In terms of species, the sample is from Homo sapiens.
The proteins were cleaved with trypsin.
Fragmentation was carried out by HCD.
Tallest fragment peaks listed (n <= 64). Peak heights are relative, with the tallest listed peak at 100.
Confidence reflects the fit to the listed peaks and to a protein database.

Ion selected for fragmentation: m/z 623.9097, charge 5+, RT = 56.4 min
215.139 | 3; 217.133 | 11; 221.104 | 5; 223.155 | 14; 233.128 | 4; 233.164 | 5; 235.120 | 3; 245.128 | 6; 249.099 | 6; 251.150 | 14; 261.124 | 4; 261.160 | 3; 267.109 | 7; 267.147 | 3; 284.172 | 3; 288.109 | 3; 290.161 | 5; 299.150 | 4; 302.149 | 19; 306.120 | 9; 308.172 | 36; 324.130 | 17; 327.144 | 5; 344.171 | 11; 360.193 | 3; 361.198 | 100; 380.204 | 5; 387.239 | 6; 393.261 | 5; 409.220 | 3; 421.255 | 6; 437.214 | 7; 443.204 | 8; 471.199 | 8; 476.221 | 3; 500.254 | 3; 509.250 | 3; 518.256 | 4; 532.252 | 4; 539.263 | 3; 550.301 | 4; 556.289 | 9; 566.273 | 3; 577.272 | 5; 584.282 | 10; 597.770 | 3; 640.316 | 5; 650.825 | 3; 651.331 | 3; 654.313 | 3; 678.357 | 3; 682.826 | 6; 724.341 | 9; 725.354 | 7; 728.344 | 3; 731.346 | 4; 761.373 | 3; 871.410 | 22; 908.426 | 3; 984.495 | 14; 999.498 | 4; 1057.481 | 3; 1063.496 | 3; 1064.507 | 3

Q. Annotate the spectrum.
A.
  361.198 y2
  476.221 y3
  577.272 y4
  724.341 y5
  871.410 y6
  984.495 y7
  308.172 b3
  421.255 b4
  550.301 b5
  678.357 b6
  1063.496 b9
  532.252 b9++
  654.313 b11++
  682.826 b12++
  344.171 y2-NH3
  290.161 b3-H2O
  908.426 b8-H2O
  999.498 b9-CH4SO
  393.261 a4
  217.133 int(PF-CO)
  223.155 int(HI-CO)
  233.164 int(IF-CO)
  235.120 int(HP)
  245.128 int(PF)
  249.099 int(EH-H2O)
  251.150 int(HI)
  261.160 int(IF)
  267.109 int(EH)
  302.149 int(PFG)
  306.120 int(GEH-H2O)
  324.130 int(GEH)
  437.214 int(GHIE)
  471.199 int(FGEH)
  1064.507 b9 M+1

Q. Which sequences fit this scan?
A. LGHIEQM[+15.9949]THPFGLAIFGEHLFFTDWR
Match probability: 99%
Other contenders: nothing close

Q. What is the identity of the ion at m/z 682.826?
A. For m/z 682.826, the assignment is b12++: the first 12 residues (LGHIEQMTHPFG), charge 2+.

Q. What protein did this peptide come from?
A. Low-density lipoprotein receptor-related protein 2 (LRP2, P98164), residues 907 to 932.